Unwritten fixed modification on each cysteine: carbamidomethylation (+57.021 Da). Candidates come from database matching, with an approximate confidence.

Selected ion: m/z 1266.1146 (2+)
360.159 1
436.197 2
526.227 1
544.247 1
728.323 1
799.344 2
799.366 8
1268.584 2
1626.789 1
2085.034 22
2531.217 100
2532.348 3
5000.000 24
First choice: SPFDPPSAPEAPLIDEIFATTCR [possible]
Measured neutral mass: 2530.215 Da
Marked peaks: 436.197: y3 | 2085.034: y19 | 544.247: b5 | 728.323: b7 | 799.366: b8 | 526.227: b5-H2O | 2531.217: p | 360.159: int PFD

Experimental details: This one is from Adineta vaga. Recorded for this sample: material: whole animal soluble protein extract. The proteins were cleaved with trypsin. Measured on timsTOF Pro.